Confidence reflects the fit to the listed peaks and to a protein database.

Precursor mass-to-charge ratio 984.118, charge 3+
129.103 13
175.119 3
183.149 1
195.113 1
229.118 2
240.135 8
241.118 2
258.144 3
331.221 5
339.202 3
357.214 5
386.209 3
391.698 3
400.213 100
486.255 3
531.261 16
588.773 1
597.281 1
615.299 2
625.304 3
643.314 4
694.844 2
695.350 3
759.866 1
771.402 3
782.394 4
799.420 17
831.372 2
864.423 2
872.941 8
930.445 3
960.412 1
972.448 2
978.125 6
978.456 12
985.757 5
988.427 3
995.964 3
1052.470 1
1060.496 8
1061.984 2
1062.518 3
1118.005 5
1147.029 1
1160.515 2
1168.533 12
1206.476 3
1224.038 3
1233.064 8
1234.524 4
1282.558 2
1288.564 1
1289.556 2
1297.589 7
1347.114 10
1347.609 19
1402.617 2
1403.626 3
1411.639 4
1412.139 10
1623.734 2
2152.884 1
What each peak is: y1 +R (175.119), y2 +R (331.221), y6 (799.420), y6++ (400.213), y8++ +FD (531.261), y9++ +D (588.773), y11++ +LV (694.844), y14++ +QVE (872.941), y15++ +D (930.445), y16++ +M (995.964), y17++ +E (1060.496), y18++ +D (1118.005), y19++ +T (1168.533), y20++ +E (1233.064), y21++ +E (1297.589), y22++ +V (1347.114), y23++ +E (1411.639), b2 +KE (258.144), b3 +V (357.214), b4 +E (486.255), b5 +E (615.299), b7 +TD (831.372), b8 +E (960.412), b10 +MD (1206.476), y6-NH3 (782.394), y6-NH3++ (391.698), y14-NH3++ (864.423), y20-H2O++ (1224.038), y21-H2O++ (1288.564), y23-H2O++ (1402.617), b2-H2O (240.135), b2-NH3 (241.118), b3-H2O (339.202), b5-H2O (597.281), p-H2O+++ (978.125), p-NH3+++ (978.456), int EV (229.118), int PNQER (625.304), y11++ M+1 (695.350), y22++ M+1 (1347.609), y23++ M+1 (1412.139)
Best hit: KEVEETDEMDQVELVDFDPNQERR - firm
Mods: none; Calculated monoisotopic mass: 2949.3298 Da; Neutral mass: 2949.332 Da; Stretches of unproven order: Q11-E13, L14-V15, F17-D18, P19-E22

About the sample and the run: Sample: Homo sapiens. The peptides come from proteins digested with trypsin. The fragments were produced by HCD.